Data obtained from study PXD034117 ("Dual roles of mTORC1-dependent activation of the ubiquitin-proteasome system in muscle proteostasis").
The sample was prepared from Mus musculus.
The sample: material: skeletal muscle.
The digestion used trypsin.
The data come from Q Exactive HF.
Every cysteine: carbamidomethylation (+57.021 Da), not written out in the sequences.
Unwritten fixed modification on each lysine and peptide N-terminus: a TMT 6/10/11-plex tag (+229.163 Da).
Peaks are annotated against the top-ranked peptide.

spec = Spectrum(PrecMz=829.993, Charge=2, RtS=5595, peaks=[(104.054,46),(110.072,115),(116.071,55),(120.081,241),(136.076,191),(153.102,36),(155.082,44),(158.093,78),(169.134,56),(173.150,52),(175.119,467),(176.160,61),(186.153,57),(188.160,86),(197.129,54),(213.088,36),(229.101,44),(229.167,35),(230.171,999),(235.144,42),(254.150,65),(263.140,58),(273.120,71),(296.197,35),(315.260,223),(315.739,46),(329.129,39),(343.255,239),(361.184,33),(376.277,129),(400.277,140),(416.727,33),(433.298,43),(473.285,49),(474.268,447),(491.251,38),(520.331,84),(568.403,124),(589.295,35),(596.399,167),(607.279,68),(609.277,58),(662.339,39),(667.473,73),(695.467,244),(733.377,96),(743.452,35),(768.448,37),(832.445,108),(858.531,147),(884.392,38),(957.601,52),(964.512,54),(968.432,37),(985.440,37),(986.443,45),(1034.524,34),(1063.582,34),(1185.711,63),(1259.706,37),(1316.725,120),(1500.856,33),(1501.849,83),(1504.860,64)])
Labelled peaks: 136.076 Y immonium | 155.082 internal-GP | 158.093 y1-NH3+ | 169.134 internal-PV-CO | 175.119 y1+ | 197.129 internal-PV | 230.171 whole tag | 235.144 internal-VY-CO | 254.150 internal-GPV | 263.140 internal-VY | 273.120 y2-NH3+ | 296.197 internal-PVV | 315.260 a1+ | 343.255 b1+ | 361.184 y3+ | 400.277 b2+ | 474.268 y4+ | 491.251 internal-YVLD | 568.403 a4+ | 589.295 y5+ | 596.399 b4+ | 667.473 a5+ | 695.467 b5+ | 858.531 b6+ | 957.601 b7+ | 964.512 y8+ | 1063.582 y9+ | 1185.711 b9+ | 1259.706 y11+ | 1316.725 y12+
Candidate peptides:
#1 LGPVVYVLDLADR (very strong)
Modified residues: only the fixed ones; Calculated monoisotopic mass: 1657.9606 Da; Bond coverage: 10 of 12; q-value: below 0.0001; Taxon: Mus musculus
Probable second peptide in the scan: M(+15.99)GVEAVMALLEGTPDTPACVVSLSGNQAVR, 4+, precursor 830.18. Ions: 473.285 y4+ | 662.339 b4+ | 733.377 b5+ | 832.445 b6+ | 1034.524 b8+